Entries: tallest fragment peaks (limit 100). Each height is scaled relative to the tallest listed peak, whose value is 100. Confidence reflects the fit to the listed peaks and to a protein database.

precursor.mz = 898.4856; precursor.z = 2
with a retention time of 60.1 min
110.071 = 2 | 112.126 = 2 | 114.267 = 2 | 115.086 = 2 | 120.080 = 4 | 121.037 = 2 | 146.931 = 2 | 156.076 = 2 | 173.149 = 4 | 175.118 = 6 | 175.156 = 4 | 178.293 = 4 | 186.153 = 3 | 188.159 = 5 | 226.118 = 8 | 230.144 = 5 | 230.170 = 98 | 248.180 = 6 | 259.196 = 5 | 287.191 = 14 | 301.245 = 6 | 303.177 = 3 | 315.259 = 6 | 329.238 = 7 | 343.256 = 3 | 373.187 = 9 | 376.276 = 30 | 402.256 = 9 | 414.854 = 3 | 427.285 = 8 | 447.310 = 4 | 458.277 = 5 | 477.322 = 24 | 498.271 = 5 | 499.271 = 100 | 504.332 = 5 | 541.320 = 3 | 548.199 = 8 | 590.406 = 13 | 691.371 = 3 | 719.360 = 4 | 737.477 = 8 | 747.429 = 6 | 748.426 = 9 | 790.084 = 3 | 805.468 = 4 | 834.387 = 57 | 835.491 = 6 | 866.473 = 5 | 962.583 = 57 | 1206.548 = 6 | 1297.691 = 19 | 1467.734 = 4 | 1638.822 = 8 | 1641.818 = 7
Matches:
#1 (tmt)-GPDGYDPQFITK(tmt): 0.99
Modified residues: a TMT 6/10/11-plex tag on the N-terminus and a TMT 6/10/11-plex tag on K12 | Matched intensity: 73% | From protein: Helicase MOV-10 (MOV10, Q9HCE1) | Protein's organism: Homo sapiens | Observed mass: 1794.957 Da
Peak labels:
b3 499.271
whole tag 230.170
b6 834.387
y6 962.583
y1 376.276
y2 477.322
y9 1297.691
b1 287.191
y3 590.406
internal-PQF 373.187
internal-PDGYD 548.199
y4 737.477
internal-PQ 226.118
b9 1206.548
a1 259.196
immonium F 120.080
b5 719.360

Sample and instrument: The study's record names Homo sapiens and Mus musculus. Conditions of this sample: method: TMT isobaric labelling, high pH reversed-phase fractionation, nanoLC-MS/MS DDA; fraction: fraction 11. Cleavage enzyme: trypsin. Which fragmentation method? HCD.